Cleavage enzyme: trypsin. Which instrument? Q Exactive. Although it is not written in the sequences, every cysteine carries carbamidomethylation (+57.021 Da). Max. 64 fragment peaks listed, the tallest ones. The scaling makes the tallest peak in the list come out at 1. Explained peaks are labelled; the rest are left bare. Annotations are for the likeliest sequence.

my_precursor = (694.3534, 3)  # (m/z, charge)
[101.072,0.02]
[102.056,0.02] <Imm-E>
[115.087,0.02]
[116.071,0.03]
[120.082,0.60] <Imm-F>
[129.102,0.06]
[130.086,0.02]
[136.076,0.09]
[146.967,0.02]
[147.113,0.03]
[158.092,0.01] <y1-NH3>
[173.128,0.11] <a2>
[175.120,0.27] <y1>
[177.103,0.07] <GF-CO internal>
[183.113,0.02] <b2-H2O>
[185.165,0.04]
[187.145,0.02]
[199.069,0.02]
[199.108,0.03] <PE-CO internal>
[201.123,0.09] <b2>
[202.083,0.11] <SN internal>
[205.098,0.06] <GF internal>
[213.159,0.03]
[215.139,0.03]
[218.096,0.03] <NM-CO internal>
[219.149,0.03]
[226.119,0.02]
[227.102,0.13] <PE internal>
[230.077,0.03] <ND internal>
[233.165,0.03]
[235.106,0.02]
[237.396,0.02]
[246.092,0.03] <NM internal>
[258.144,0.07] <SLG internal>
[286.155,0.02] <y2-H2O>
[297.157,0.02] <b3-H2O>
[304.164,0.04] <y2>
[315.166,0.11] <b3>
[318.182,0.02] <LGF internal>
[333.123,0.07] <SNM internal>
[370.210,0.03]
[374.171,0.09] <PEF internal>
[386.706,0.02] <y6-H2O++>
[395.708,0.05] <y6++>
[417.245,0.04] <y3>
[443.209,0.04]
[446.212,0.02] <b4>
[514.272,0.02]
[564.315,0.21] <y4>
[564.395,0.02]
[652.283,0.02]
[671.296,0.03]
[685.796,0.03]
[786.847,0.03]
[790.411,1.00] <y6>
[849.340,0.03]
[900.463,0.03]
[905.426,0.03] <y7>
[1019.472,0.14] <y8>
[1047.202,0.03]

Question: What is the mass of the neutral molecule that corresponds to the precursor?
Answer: In daltons, 2080.038, from (m/z − 1.00728) × 3.

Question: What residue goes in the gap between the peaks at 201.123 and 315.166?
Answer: The gap amounts to 114.043; the matching residue is asparagine (N) at residue mass 114.043.

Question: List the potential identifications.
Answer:
  ISNMISLGFVNDPEFIER - 99%

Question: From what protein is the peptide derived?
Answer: HD domain-containing protein (TPHV1_40198, A0A0B7H0C9, Treponema phagedenis), residues 126 to 143; the same sequence is also encoded elsewhere (other genes: 1).

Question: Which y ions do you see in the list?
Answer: y1, y2, y3, y4, y6, y7 and y8.

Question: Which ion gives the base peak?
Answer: Peak m/z 790.411 -> y6: the last 6 residues (PEFIER), charge 1+.